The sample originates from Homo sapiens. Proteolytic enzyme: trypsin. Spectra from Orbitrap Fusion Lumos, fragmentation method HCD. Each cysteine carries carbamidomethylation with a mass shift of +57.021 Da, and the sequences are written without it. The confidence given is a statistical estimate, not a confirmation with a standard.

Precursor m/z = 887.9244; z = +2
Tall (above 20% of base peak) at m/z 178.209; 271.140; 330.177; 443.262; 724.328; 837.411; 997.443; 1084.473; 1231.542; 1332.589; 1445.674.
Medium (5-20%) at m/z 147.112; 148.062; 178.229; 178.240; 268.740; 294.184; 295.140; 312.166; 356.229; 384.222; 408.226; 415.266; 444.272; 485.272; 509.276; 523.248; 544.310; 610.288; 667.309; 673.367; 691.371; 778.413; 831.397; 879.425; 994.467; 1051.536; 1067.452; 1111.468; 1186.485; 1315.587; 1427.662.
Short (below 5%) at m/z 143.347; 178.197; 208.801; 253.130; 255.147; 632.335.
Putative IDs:
#1 SK[GG]LTFSCLGGSDNFK (99%)
Chemical formula: C76H119N21O26S | Theoretical neutral mass: 1773.8356 Da | Precursor neutral mass: 1773.834 Da | Residues the ladder does not order: S1-K2
What each peak is:
* 147.112 = y1 +K
* 294.184 = y2 +F
* 408.226 = y3 +N
* 523.248 = y4 +D
* 610.288 = y5 +S
* 667.309 = y6 +G
* 724.328 = y7 +G
* 837.411 = y8 +L
* 997.443 = y9 +C
* 1084.473 = y10 +S
* 1231.542 = y11 +F
* 1332.589 = y12 +T
* 1445.674 = y13 +L
* 330.177 = b2 +SK[GG]
* 443.262 = b3 +L
* 544.310 = b4 +T
* 691.371 = b5 +F
* 778.413 = b6 +S
* 1051.536 = b8 +CL
* 1067.452 = y10-NH3
* 1427.662 = y13-H2O
* 312.166 = b2-H2O
* 673.367 = b5-H2O
* 415.266 = a3
* 879.425 = prec-NH3²⁺
* 356.229 = internal K[GG]L